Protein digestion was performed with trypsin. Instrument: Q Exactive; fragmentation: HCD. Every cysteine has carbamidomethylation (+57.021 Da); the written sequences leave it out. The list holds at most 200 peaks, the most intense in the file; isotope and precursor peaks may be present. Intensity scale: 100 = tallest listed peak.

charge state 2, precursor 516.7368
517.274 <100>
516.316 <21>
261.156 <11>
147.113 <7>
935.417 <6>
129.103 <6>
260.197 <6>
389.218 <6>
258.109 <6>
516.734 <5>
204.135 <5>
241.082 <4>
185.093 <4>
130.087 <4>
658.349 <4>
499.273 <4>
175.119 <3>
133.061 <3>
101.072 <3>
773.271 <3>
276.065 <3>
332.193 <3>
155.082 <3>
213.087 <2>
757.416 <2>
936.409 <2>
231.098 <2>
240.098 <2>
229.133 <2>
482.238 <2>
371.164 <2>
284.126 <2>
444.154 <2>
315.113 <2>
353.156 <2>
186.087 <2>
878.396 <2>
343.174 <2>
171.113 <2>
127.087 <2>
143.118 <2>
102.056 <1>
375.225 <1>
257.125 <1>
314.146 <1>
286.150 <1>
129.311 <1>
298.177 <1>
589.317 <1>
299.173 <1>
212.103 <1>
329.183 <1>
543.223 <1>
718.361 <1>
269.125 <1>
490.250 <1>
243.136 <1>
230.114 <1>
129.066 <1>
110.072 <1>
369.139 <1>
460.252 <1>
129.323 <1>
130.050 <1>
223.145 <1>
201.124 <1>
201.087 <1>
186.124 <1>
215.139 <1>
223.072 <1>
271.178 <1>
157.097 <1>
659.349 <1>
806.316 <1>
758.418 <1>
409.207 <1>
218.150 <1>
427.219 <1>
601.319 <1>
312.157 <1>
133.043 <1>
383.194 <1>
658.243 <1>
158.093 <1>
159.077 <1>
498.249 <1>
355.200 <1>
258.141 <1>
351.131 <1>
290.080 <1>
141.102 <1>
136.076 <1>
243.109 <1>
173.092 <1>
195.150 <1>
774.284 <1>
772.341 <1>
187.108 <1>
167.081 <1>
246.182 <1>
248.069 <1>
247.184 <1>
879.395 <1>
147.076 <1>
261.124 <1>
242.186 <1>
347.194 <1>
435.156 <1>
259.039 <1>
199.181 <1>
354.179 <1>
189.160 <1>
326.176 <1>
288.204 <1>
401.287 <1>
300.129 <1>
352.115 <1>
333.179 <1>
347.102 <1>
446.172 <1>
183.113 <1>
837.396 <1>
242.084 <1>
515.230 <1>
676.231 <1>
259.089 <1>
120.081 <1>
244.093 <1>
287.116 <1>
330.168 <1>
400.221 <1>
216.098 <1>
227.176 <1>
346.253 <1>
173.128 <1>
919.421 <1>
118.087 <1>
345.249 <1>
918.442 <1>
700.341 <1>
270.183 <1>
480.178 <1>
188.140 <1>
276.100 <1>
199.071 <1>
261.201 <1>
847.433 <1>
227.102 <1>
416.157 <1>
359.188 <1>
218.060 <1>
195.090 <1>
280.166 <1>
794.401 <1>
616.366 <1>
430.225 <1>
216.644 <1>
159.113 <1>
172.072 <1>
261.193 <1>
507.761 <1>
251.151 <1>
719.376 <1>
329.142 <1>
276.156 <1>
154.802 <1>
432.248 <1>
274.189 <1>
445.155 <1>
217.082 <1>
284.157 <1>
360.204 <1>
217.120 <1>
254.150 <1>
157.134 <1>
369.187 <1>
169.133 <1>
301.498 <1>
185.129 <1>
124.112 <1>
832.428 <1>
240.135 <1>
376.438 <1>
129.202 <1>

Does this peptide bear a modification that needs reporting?
The answer is no.

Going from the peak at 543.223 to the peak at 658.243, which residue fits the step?
The match is aspartate (D): gap 115.020, residue mass 115.027.

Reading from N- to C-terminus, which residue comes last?
Lysine, symbol K.

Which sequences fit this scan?
  PGCEVDDLK (99%)

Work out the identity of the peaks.
147.113 (y1 +K), 260.197 (y2 +L), 375.225 (y3 +D), 490.250 (y4 +D), 589.317 (y5 +V), 718.361 (y6 +E), 878.396 (y7 +C), 935.417 (y8 +G), 155.082 (b2 +PG), 315.113 (b3 +C), 444.154 (b4 +E), 543.223 (b5 +V), 658.243 (b6 +D), 773.271 (b7 +D), 129.103 (y1-H2O), 130.087 (y1-NH3), 242.186 (y2-H2O), 127.087 (a2), 287.116 (a3), 416.157 (a4), 515.230 (a5), 516.734 (precursor++), 347.102 (int(GCE)), 446.172 (int(GCEV)), 102.056 (imm E), 133.043 (imm C(cam)), 445.155 (b4 iso1), 879.395 (y7 iso1)

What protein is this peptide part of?
Eukaryotic translation initiation factor 2 subunit 3 (eif2s3, F1QGW6, Danio rerio), residues 267 to 275 (shared; other genes: 11).